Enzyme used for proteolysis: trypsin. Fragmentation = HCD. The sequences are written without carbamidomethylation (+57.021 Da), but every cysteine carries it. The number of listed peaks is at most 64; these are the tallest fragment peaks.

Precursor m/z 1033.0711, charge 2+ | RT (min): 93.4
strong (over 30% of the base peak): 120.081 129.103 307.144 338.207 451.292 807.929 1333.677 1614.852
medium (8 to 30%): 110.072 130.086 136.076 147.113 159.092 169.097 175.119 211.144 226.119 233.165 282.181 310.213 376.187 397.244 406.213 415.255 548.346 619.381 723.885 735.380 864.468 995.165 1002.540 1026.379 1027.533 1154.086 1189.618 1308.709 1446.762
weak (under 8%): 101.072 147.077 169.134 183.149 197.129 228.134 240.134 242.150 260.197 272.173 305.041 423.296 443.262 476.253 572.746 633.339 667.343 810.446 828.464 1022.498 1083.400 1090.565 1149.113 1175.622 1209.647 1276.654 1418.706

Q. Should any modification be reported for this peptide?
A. Yes; cyclisation to pyroglutamate on the N-terminus.

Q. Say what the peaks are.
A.
y1+ +K	147.11
y2+ +C	307.14
y3+ +V	406.21
y5+ +NL	633.34
y10+	1189.62
y11+ +S	1276.65
y12+ +G	1333.68
y12++	667.34
y13+ +L	1446.76
y13++	723.89
y15+ +PA	1614.85
y15++	807.93
y16++ +L	864.47
b3+ +[-17.0265]-QLI	338.21
b4+ +L	451.29
b5+ +P	548.35
b6+ +A	619.38
y1-H2O+	129.10
y1-NH3+	130.09
a2+	197.13
a3+	310.21
a4+	423.30
internal PA	169.10
internal LP-CO	183.15
internal LP	211.14
internal LN	228.13
internal ALG	242.15
internal LPA	282.18
immonium Q	101.07

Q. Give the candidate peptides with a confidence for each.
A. [-17.0265]-QLILPALGSGKEELNLVCK
Certainty: 99%

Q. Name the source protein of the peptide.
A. Pseudouridylate synthase RPUSD4, mitochondrial (RPUSD4, Q96CM3), residues 326 to 344.

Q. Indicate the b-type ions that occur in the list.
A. b3, b4, b5 and b6.

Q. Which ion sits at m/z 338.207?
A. m/z 338.207 represents b3+, namely the first 3 residues (QLI), charge 1+.